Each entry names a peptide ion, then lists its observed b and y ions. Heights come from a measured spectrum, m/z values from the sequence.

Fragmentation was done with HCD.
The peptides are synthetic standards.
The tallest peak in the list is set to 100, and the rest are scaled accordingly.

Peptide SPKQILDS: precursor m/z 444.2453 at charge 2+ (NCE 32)
106.050 36 y(1)
185.092 7 b(2)
221.077 51 y(2)
277.668 4 b(5)++
313.187 14 b(3)
391.724 10 b(7)++
400.729 5 y(7)++
441.246 46 b(4)
554.330 100 b(5)
667.414 26 b(6)
703.398 5 y(6)
782.441 13 b(7)

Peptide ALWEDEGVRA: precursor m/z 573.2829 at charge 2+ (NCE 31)
185.128 14 b(2)
246.156 10 y(2)
345.224 2 y(3)
371.208 6 b(3)
402.246 27 y(4)
481.222 11 y(8)++
531.289 35 y(5)
646.315 80 y(6)
775.358 100 y(7)
961.437 95 y(8)

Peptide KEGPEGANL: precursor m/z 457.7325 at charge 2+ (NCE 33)
132.102 67 y(1)
246.145 35 y(2)
258.145 10 b(2)
271.134 7 b(5)++
299.645 8 b(6)++
315.166 14 b(3)
317.182 1 y(3)
335.164 6 b(7)++
374.203 1 y(4)
392.185 2 b(8)++
541.262 43 b(5)
598.283 100 b(6)
600.299 2 y(6)
657.320 2 y(7)
669.320 84 b(7)
783.363 72 b(8)

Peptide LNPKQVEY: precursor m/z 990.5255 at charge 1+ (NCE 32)
228.134 53 b(2)
453.282 86 b(4)
538.251 10 y(4)
581.341 92 b(5)
666.346 9 y(5)
680.409 44 b(6)
763.398 100 y(6)
809.452 16 b(7)

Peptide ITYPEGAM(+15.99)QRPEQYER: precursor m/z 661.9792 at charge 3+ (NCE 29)
175.119 3 y(1)
215.139 10 b(2)
595.283 2 y(4)
626.791 1 y(9)++
690.820 19 y(11)++
755.341 15 y(12)++
803.868 100 y(13)++
821.379 2 y(6)
885.399 33 y(14)++
935.923 18 y(15)++